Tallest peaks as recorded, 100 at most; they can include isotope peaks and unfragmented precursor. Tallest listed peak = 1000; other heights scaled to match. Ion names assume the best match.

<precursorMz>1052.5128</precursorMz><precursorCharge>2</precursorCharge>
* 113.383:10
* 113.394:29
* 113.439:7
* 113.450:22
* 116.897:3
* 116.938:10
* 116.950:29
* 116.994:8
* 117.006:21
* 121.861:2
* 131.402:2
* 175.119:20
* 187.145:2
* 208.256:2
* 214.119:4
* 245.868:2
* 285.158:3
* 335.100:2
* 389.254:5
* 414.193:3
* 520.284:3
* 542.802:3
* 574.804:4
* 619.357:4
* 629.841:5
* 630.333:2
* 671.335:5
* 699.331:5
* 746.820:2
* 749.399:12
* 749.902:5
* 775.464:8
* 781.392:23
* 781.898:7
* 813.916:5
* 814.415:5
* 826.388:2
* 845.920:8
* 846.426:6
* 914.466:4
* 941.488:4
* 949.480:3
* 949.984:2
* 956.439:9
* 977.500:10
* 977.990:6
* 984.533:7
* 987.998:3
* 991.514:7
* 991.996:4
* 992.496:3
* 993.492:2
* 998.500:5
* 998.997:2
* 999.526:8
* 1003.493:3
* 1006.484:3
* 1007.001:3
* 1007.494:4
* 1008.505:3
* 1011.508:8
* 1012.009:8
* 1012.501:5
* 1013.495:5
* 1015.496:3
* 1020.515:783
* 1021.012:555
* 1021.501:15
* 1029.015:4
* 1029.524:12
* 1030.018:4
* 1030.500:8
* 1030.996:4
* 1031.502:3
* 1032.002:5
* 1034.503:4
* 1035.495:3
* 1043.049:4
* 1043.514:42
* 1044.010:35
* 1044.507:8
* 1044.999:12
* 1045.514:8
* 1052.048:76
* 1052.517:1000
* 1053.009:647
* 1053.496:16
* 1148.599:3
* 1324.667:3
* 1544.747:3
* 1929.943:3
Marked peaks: y1+ (175.119), y3+ (389.254), y4+ (520.284), y5+ (619.357), y6+ (775.464), y9+ (1148.599), y9++ (574.804), y13++ (781.392), y14++ (845.920), b3+ (214.119), b4+ (285.158), b5+ (414.193), b8+ (699.331), b10+ (956.439), b18+ (1929.943), y8-NH3+ (984.533), y9-CH4SO++ (542.802), y13-NH3+ (1544.747), y13-CH4SO++ (749.399), y14-CH4SO++ (813.916), a8+ (671.335), prec-CH4SO++ (1020.515), prec-H2O++ (1043.514), prec++ (1052.517), y13-CH4SO++ M+1 (749.902), y13++ M+1 (781.898), y14-CH4SO++ M+1 (814.415), y14++ M+1 (846.426), prec-CH4SO++ M+1 (1021.012), prec-H2O++ M+1 (1044.010), prec-H2O++ M+2 (1044.507)
Candidate peptides:
  AAAAEEGVQEM[Oxidation]PERVMTIR (moderate, 80%)
  AAAAEEGVQEMPERVM[Oxidation]TIR (very weak, 10%)
The fragments leave the site open.
From protein: TonB-dependent receptor (Amuc_0336, B2UMW9)
Position in protein: 40-58
Species: Akkermansia muciniphila

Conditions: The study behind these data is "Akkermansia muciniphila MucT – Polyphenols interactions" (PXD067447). Sample origin: Akkermansia muciniphila ATCC BAA-835. Sample details: strain: MucT (ATCC BAA-835); material: cells; medium: basal medium; treatment: vehicle control; time: 21 h. Enzymatic digestion was performed using trypsin. Instrument and fragmentation method: Orbitrap Exploris 480, HCD.